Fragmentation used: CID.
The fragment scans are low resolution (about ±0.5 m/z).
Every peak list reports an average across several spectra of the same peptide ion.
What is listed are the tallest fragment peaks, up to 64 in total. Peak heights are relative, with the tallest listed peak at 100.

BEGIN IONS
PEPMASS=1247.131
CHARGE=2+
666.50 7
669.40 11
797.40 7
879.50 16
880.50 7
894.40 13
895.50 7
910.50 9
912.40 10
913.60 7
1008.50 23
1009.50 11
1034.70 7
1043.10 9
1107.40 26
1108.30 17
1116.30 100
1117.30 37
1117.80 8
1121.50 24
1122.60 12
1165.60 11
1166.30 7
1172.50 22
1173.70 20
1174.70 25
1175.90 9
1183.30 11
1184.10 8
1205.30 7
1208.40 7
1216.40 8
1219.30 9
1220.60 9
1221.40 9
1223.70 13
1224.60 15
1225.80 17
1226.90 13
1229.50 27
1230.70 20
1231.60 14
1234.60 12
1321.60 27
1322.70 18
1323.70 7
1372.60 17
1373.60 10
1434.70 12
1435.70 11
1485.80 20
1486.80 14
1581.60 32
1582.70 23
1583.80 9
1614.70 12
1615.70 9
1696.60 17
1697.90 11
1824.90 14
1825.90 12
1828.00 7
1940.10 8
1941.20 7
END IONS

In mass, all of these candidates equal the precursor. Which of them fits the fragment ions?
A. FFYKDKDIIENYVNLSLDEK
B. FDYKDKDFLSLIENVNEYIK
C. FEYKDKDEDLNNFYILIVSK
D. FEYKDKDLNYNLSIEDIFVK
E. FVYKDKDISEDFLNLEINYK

Answer B: FDYKDKDFLSLIENVNEYIK. Ion matches (b and y): 3 for A, 22 for B, 2 for C, 1 for D and 5 for E.

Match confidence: 99%
Peak annotations: {"y5": 666.50, "b5": 669.40, "b6": 797.40, "y7": 879.50, "y7 isotope": 880.50, "b7-H2O": 894.40, "b7": 912.40, "b7 isotope": 913.60, "y8": 1008.50, "y8 isotope": 1009.50, "y17++": 1034.70, "y18++": 1116.30, "b18++": 1117.80, "y9": 1121.50, "y9 isotope": 1122.60, "b9": 1172.50, "y10": 1234.60, "y11": 1321.60, "y11 isotope": 1322.70, "b11": 1372.60, "b11 isotope": 1373.60, "y12": 1434.70, "y12 isotope": 1435.70, "b12": 1485.80, "b12 isotope": 1486.80, "y13": 1581.60, "y13 isotope": 1582.70, "b13": 1614.70, "b13 isotope": 1615.70, "y14": 1696.60, "y15": 1824.90, "y15 isotope": 1825.90, "b15": 1828.00, "y16": 1940.10, "y16 isotope": 1941.20}